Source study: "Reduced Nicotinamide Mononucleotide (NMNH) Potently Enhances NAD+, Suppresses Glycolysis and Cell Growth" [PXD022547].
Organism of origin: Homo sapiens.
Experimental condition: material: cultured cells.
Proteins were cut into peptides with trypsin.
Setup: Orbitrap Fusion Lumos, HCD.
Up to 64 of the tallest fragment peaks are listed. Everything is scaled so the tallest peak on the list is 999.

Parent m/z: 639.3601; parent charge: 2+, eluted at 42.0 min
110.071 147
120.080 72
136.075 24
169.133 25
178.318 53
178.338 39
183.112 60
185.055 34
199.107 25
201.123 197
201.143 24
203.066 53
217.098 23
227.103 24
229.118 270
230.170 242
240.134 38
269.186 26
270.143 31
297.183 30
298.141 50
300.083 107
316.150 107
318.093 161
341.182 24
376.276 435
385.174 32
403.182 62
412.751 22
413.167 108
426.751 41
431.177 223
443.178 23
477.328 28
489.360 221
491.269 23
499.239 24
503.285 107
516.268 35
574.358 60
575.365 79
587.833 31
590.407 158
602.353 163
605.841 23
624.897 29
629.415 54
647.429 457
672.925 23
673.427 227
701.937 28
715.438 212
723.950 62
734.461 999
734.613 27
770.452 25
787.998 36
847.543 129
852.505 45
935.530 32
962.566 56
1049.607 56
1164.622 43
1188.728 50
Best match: LDSSIISEGK[TMT6plex] [very high]
Modifications: a TMT 6/10/11-plex tag on K10; Chemical formula: C52[13C]4H97N12[15N]O20; Calculated mass: 1276.7077 Da; Error: -1.6 ppm; Cleavages seen: 6 of 9; Protein's organism: Homo sapiens
Ion assignments:
376.276	y1
962.566	y7
1049.607	y8
1164.622	y9
229.118	b2
316.150	b3
403.182	b4
516.268	b5
298.141	b3-H2O
385.174	b4-H2O
201.123	a2
230.170	tag ion